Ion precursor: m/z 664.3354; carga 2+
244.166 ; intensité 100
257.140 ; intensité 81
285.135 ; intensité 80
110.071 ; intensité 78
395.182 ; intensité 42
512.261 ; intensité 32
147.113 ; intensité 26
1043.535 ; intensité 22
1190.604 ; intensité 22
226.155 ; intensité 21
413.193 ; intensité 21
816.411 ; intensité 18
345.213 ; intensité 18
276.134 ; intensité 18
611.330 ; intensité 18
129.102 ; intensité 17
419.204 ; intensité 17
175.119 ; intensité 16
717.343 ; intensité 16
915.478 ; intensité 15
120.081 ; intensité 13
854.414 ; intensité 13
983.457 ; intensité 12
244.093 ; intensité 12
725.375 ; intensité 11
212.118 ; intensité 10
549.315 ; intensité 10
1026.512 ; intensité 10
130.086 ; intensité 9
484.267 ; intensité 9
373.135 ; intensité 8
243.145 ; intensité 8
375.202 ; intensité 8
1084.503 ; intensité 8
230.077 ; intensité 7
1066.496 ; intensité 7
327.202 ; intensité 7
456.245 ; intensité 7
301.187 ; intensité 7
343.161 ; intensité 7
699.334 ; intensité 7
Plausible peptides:
#1 HFQVVNEETPK [confident]
Calculated mass: 1326.6568 Da
Precursor error: -0.4 ppm
Intensity explained: 91%
Peak annotations:
244.166 ; intensité 100 <y2>
257.140 ; intensité 81 <a2>
285.135 ; intensité 80 <b2>
110.071 ; intensité 78 <H immonium>
395.182 ; intensité 42 <b3-H2O>
512.261 ; intensité 32 <b4>
147.113 ; intensité 26 <y1>
1043.535 ; intensité 22 <y9>
1190.604 ; intensité 22 <y10>
226.155 ; intensité 21 <y2-H2O>
413.193 ; intensité 21 <b3>
816.411 ; intensité 18 <y7>
345.213 ; intensité 18 <y3>
276.134 ; intensité 18 <int(FQ)>
611.330 ; intensité 18 <b5>
129.102 ; intensité 17 <y1-H2O>
419.204 ; intensité 17 <n/a>
175.119 ; intensité 16 <n/a>
717.343 ; intensité 16 <y6>
915.478 ; intensité 15 <y8>
120.081 ; intensité 13 <F immonium>
854.414 ; intensité 13 <b7>
983.457 ; intensité 12 <b8>
244.093 ; intensité 12 <int(NE)>
725.375 ; intensité 11 <b6>
212.118 ; intensité 10 <n/a>
549.315 ; intensité 10 <n/a>
1026.512 ; intensité 10 <y9-NH3>
130.086 ; intensité 9 <y1-NH3>
484.267 ; intensité 9 <a4>
373.135 ; intensité 8 <int(NEE)>
243.145 ; intensité 8 <n/a>
375.202 ; intensité 8 <int(FQV)>
1084.503 ; intensité 8 <b9>
230.077 ; intensité 7 <n/a>
1066.496 ; intensité 7 <b9-H2O>
327.202 ; intensité 7 <y3-H2O>
456.245 ; intensité 7 <y4-H2O>
301.187 ; intensité 7 <n/a>
343.161 ; intensité 7 <int(VNE)>
699.334 ; intensité 7 <y6-H2O>

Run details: The sample originates from Homo sapiens. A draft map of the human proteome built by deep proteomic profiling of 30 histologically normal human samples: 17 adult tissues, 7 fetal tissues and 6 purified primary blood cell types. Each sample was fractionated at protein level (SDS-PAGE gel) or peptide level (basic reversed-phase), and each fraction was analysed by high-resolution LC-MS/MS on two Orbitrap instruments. Experimental condition: clinical group: histologically normal; time: fetal; material: placenta; extract: basic reversed-phase peptide fractionation; method: basic reversed-phase fractionation, LTQ Orbitrap Elite; fraction: 22. The fragments were produced by HCD.